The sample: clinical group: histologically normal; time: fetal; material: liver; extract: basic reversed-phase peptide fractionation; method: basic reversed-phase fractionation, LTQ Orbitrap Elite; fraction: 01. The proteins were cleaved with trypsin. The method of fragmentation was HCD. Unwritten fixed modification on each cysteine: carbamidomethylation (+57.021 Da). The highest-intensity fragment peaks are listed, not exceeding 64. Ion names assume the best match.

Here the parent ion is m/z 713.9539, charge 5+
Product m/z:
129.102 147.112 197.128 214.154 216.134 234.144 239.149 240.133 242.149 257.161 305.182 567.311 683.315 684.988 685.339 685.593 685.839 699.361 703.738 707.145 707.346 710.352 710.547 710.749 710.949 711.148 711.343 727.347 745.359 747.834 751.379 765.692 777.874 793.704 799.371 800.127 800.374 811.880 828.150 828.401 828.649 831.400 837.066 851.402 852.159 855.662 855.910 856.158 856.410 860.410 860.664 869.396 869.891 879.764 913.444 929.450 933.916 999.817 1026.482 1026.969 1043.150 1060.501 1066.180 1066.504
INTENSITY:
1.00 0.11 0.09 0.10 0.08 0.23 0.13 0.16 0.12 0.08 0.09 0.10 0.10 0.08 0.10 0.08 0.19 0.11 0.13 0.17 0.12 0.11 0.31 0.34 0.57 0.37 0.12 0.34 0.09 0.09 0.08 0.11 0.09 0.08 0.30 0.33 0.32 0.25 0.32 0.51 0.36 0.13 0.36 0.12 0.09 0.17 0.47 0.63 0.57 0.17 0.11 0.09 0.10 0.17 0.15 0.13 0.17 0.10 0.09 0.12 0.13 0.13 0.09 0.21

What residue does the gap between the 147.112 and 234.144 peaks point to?
Between the peaks lies a gap of 87.032, matching serine (S), for which the residue mass is 87.032.

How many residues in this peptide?
It contains 31 residues.

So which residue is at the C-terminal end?
K, that is, lysine.

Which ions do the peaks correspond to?
147.112: y1 +K
234.144: y2 +S
305.182: y3 +A
683.315: y12^2+
747.834: y13^2+ +E
811.880: y14^2+ +K
869.396: y15^2+ +D
933.916: y16^2+ +E
1026.482: y18^2+ +GK
727.347: y19^3+ +K
765.692: y20^3+ +D
799.371: y21^3+ +T
837.066: y22^3+ +I
879.764: y23^3+ +K
913.444: y24^3+ +T
1066.180: y28^3+
257.161: b2 +KQ
699.361: b6
828.401: b7 +E
929.450: b8 +T
567.311: b15^3+
129.102: y1-18
216.134: y2-18
239.149: b2-18
240.133: b2-17
685.339: b12-17^2+
710.352: p-18^5+
710.547: p-17^5+
710.749: p-17^5+ 13C
710.949: p-17^5+ 13C2
711.148: p-17^5+ 13C3
869.891: y15^2+ 13C

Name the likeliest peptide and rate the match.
{"KQLAEEETKITDKGKEDKENRDQSAQCTASK": "very strong"}

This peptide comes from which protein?
E3 ubiquitin-protein ligase HUWE1 (HUWE1, Q7Z6Z7), residues 2695 to 2725.

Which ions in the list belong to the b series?
b2, b6, b7, b8 and b15.

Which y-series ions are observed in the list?
y1, y2, y3, y12, y13, y14, y15, y16, y18, y19, y20, y21, y22, y23, y24 and y28.

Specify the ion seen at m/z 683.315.
m/z 683.315 is labelled y12^2+, which refers to the last 12 residues (NRDQSAQCTASK), charge 2+.